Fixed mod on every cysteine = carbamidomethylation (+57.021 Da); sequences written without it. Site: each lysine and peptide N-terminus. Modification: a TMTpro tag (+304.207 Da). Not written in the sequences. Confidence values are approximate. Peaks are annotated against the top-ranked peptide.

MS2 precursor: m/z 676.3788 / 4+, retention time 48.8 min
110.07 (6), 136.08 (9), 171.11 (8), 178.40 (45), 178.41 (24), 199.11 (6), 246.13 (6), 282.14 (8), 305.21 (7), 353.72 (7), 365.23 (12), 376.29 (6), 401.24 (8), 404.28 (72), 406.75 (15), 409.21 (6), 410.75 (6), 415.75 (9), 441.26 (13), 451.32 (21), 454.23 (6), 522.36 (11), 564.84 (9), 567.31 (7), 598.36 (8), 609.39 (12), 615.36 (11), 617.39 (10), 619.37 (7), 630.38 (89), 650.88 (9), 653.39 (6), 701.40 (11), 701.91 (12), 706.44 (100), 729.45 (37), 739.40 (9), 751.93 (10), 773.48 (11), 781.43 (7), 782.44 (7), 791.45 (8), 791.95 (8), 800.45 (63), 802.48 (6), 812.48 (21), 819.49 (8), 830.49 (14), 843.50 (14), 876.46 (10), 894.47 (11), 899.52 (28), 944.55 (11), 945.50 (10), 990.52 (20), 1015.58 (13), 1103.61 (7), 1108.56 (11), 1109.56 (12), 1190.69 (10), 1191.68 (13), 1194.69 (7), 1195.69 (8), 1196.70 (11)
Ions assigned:
- y1+, 451.32
- y2+, 522.36
- y3+, 609.39
- y4+, 706.44
- y4++, 353.72
- y5+, 843.50
- y6+, 944.55
- y7+, 1015.58
- y8++, 564.84
- y9++, 615.36
- y10++, 650.88
- y11++, 701.40
- y12++, 751.93
- y13++, 800.45
- b1+, 404.28
- b3+, 630.38
- b4+, 729.45
- b5+, 830.49
- b6+, 990.52
- b7+, 1103.61
- y13-H2O++, 791.45
- b5-H2O+, 812.48
- a1+, 376.29
- int(PT-CO), 171.11
- int(PT), 199.11
- H immonium, 110.07
- intact tag, 305.21
- y11++ M+1, 701.91
- y13-H2O++ M+1, 791.95
Matches:
1) VPEVTCIPTTATLATHPSAK, probability 99%
Modified residues: only the fixed ones
Chemical formula: C107[13C]14H202N26[15N]4O36S
Precursor mass error: -4.0 ppm
Intensity explained: 62%
Cleavages seen: 18 of 19
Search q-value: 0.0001
Taxon: Homo sapiens
Measured neutral mass: 2701.486 Da

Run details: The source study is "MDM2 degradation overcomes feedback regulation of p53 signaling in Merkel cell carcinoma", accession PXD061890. organism=Homo sapiens. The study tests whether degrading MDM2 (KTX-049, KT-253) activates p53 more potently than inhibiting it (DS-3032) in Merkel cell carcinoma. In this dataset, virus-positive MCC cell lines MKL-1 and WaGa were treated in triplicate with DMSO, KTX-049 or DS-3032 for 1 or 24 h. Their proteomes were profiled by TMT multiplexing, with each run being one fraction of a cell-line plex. Peptides were produced with trypsin as the protease. Acquired on Orbitrap Fusion Lumos with HCD.